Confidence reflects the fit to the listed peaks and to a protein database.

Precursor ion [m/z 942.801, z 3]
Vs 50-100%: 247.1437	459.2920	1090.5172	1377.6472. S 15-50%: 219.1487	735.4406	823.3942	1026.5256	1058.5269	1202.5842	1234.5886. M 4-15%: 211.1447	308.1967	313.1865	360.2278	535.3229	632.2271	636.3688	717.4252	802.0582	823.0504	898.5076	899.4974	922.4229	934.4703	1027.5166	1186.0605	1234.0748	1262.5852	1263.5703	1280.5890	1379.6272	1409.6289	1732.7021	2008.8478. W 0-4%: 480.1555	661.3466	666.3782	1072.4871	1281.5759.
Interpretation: VFLPPIGGLTVYC[Carbamidomethyl]FGDPANM[Oxidation]SDPSKK (90%)
Mods: carbamidomethylation on C13 and oxidation on M20; Share of listed intensity explained: 53%; Cleavages seen: 9 of 25; Protein: GTP cyclohydrolase II (SMACR_07018, A0A8S8ZCW7); Location: 303-328; Organism: Sordaria macrospora; Measured neutral mass: 2825.381 Da; Order taken from the database: V1-F2, P4-V11, Y12-C13, G15-D16, P17-A18, N19-M20, S21-D22, P23-K26
Annotation:
- y10, 1090.5172
- b2, 247.1437
- y4, 459.2920
- a2, 219.1487
- y12, 1262.5852
- y13, 1409.6289
- y23++, 1234.0748
- int. PSK, 313.1865
- int. LPP, 308.1967
- int. LP, 211.1447
- int. PPIGGL, 535.3229
- y15, 1732.7021
- y23+++, 823.0504
- b3, 360.2278
- y8, 922.4229
- int. C[Carbamidomethyl]FGD, 480.1555
- y6, 661.3466

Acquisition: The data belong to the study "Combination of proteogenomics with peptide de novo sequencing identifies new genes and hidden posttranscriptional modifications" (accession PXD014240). Derived from Sordaria macrospora. Conditions of this sample: strain: R19027 (wild type); genotype: wild type; genome: PRJNA391581; material: mycelium; time: 7 days; medium: BMM liquid medium; method: trypsin digestion, pH 8. Enzyme used for proteolysis: trypsin.